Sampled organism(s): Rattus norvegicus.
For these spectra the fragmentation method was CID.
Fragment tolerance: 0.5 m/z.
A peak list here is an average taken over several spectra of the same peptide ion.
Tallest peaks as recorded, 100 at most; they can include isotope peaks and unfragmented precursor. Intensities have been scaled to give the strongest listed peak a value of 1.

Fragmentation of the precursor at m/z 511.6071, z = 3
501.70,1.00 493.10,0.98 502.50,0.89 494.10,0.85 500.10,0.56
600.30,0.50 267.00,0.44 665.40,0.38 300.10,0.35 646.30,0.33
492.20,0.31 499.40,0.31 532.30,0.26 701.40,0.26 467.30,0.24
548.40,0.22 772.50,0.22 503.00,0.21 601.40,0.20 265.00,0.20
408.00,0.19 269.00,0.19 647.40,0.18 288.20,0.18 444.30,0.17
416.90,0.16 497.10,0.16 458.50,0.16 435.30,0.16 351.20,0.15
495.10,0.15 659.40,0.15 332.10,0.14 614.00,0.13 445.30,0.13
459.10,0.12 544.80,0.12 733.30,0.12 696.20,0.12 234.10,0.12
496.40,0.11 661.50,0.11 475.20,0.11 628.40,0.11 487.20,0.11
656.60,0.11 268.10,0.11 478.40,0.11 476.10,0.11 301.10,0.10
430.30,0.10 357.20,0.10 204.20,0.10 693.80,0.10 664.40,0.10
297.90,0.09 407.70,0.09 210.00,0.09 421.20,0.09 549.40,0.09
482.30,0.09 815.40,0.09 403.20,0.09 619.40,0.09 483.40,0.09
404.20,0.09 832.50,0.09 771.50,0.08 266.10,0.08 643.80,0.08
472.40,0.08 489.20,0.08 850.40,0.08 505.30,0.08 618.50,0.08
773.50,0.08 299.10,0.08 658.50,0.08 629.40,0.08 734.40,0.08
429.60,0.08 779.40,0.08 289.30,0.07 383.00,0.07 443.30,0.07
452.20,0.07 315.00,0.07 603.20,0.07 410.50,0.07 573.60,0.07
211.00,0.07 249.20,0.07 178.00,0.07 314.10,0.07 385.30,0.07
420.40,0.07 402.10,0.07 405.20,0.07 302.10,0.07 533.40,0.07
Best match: KSDVGITWNSLQGK
Match confidence: 99%
Theoretical neutral mass: 1531.7995 Da | Cleavages seen: 10 of 13
Matched peaks:
204.20 → y(2)
332.10 → y(3)
532.30 → y(5)
646.30 → y(6)
832.50 → y(7)
416.90 → y(7)^2
467.30 → y(8)^2
659.40 → y(12)^2
430.30 → b(4)
487.20 → b(5)
600.30 → b(6)
701.40 → b(7)
351.20 → b(7)^2
444.30 → b(8)^2
501.70 → b(9)^2
544.80 → b(10)^2
665.40 → b(12)^2
492.20 → b(9)-18^2
693.80 → b(13)^2 or y(13)-18^2
533.40 → y(5) isotope
647.40 → y(6) isotope